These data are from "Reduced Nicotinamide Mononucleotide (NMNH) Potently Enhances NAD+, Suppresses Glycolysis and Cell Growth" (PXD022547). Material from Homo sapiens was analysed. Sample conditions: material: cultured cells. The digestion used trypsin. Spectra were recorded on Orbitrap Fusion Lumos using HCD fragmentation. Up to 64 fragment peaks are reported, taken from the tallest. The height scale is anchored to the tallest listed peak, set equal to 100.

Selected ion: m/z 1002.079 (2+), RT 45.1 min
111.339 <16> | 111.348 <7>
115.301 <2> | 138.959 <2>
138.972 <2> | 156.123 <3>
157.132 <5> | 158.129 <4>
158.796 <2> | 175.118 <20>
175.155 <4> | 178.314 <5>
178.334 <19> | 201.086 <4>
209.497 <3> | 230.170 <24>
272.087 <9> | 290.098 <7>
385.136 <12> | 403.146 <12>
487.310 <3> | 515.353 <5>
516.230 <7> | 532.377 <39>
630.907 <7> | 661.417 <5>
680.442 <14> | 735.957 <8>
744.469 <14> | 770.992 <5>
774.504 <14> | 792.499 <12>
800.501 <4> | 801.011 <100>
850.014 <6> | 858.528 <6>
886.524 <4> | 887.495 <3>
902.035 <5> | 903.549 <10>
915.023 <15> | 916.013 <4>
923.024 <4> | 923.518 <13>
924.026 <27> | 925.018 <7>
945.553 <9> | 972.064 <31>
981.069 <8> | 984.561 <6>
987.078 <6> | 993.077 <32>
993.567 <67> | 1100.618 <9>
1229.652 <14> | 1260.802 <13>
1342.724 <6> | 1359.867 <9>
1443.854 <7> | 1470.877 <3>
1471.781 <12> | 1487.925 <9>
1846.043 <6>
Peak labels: 175.118 [y1], 201.086 [b2], 230.170 [tag ion], 272.087 [internal-SSD-18], 290.098 [internal-SSD], 385.136 [b4-18], 403.146 [b4], 487.310 [internal-K[TMT6plex]E], 515.353 [y2-17], 516.230 [b5], 532.377 [y2], 630.907 [y6(2+)], 661.417 [y3], 680.442 [y7(2+)], 735.957 [y8-17(2+)], 744.469 [y8(2+)], 774.504 [y4], 792.499 [y9-17(2+)], 801.011 [y9(2+)], 850.014 [y10-17(2+)], 858.528 [y10(2+)], 886.524 [y5-17], 902.035 [y11(2+)], 903.549 [y5], 915.023 [b12(2+)], 945.553 [y12(2+)], 993.077 [prec-18(2+)], 993.567 [prec-17(2+)], 1100.618 [b8], 1229.652 [b9], 1260.802 [y6], 1342.724 [b10], 1359.867 [y7], 1471.781 [b11], 1487.925 [y8]
Match: [Acetyl]-ASSDIQVK[TMT6plex]ELEK[TMT6plex]R
Conf.: 0.99
PTMs: acetylation on the N-terminus, a TMT 6/10/11-plex tag on K8 and a TMT 6/10/11-plex tag on K12
Elemental formula: C81[13C]8H153N21[15N]2O28
Monoisotopic mass: 2002.1464 Da
Cleavages seen: 12 of 12
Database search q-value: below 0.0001
Protein: Stathmin (STMN1, P16949)
Protein positions: 2-14
Organism: Homo sapiens
Measured neutral mass: 2002.143 Da